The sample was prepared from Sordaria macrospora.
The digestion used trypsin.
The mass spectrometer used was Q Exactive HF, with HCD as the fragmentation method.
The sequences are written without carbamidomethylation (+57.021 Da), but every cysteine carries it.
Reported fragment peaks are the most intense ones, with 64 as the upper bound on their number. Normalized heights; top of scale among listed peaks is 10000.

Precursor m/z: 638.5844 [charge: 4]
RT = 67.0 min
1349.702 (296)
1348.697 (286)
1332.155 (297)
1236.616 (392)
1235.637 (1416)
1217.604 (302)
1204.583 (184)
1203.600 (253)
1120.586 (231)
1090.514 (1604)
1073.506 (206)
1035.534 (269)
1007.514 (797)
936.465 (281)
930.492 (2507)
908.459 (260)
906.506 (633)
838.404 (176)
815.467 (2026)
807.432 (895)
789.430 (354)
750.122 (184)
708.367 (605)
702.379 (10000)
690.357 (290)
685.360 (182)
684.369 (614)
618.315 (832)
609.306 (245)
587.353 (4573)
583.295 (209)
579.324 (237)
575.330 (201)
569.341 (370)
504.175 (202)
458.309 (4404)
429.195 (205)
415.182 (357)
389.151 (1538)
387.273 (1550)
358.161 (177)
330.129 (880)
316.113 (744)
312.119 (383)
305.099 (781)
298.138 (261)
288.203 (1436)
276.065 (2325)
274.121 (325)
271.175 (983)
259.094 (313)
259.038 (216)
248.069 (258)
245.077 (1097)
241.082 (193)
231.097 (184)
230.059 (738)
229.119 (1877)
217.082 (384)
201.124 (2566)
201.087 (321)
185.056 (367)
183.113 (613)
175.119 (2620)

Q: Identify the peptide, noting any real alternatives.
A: EVVKHDVVEEAILCDIDEAVIR (confident, 99%)

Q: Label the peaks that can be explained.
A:
m/z 175.119: y(1)
m/z 288.203: y(2)
m/z 387.273: y(3)
m/z 458.309: y(4)
m/z 587.353: y(5)
m/z 702.379: y(6)
m/z 815.467: y(7)
m/z 930.492: y(8)
m/z 1090.514: y(9)
m/z 1203.600: y(10)
m/z 229.119: b(2)
m/z 708.367: b(6)
m/z 807.432: b(7)
m/z 906.506: b(8)
m/z 1035.534: b(9)
m/z 1235.637: b(11)
m/z 618.315: b(11)++
m/z 1348.697: b(12)
m/z 271.175: y(2)-NH3
m/z 569.341: y(5)-H2O
m/z 684.369: y(6)-H2O
m/z 685.360: y(6)-NH3
m/z 1073.506: y(9)-NH3
m/z 575.330: b(5)-H2O
m/z 690.357: b(6)-H2O
m/z 789.430: b(7)-H2O
m/z 1217.604: b(11)-H2O
m/z 609.306: b(11)-H2O++
m/z 201.124: a(2)
m/z 201.087: int. EA
m/z 217.082: int. DE-CO
m/z 231.097: int. EE-CO
m/z 241.082: int. EE-H2O
m/z 245.077: int. DE
m/z 248.069: int. CD-CO
m/z 259.094: int. EE
m/z 274.121: int. LC
m/z 276.065: int. CD
m/z 312.119: int. EEA-H2O
m/z 316.113: int. DEA
m/z 330.129: int. EEA
m/z 358.161: int. VEE
m/z 389.151: int. LCD
m/z 415.182: int. DEAV
m/z 429.195: int. VEEA
m/z 504.175: int. CDID
m/z 1349.702: b(12) isotope

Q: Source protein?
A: PABS domain-containing protein (SMACR_06606, A0A8S8ZQ55), residues 103 to 124.

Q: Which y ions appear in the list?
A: y1, y2, y3, y4, y5, y6, y7, y8, y9 and y10.